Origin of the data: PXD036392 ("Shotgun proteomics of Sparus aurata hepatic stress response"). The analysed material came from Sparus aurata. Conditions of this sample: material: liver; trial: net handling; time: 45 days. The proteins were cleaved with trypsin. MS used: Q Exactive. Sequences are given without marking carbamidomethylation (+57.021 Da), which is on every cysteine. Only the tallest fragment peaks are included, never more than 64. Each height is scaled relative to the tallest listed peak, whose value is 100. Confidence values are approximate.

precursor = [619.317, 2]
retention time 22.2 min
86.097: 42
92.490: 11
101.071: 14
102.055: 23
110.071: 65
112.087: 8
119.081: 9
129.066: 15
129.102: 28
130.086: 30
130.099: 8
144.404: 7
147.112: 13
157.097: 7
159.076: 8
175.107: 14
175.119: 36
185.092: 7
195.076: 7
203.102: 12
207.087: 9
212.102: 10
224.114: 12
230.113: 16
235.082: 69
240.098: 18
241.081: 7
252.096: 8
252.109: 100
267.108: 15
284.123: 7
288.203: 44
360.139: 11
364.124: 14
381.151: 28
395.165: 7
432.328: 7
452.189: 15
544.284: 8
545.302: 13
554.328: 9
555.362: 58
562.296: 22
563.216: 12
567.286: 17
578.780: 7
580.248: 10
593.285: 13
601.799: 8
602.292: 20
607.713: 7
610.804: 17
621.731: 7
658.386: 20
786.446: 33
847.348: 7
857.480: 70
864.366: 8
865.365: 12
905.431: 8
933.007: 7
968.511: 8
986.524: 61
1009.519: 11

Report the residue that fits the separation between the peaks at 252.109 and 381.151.
Peak-to-peak difference 129.042; matches glutamate (E), residue mass 129.043.

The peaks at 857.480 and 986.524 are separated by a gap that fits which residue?
The residue matching the gap of 129.044 is glutamate (E), residue mass 129.043.

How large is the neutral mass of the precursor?
1236.619 Da, i.e. (m/z − 1.00728) × 2.

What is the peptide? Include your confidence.
1) NHEAQIQEIR	99%

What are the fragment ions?
86.097 immonium L/I, 101.071 immonium Q, 102.055 immonium E, 110.071 immonium H, 112.087 immonium R-NH3, 175.119 y1, 224.114 a2, 235.082 b2-NH3, 252.109 b2, 267.108 int(HE), 288.203 y2, 364.124 b3-NH3, 381.151 b3, 452.189 b4, 545.302 y4, 562.296 y9^2, 563.216 b5-NH3, 580.248 b5, 610.804 parent-NH3^2, 658.386 y5, 786.446 y6, 857.480 y7, 968.511 y8-H2O, 986.524 y8

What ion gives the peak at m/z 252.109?
m/z: 252.109 | Ion: b2 | Description: the first 2 residues (NH), charge 1+

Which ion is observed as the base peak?
The identity of the m/z 252.109 peak is b2: the first 2 residues (NH), charge 1+.

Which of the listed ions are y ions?
y1, y2, y4, y5, y6, y7, y8 and y9.

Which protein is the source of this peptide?
Myosin heavy chain 10 (MYH10, A0A671UJA6), residues 1203 to 1212.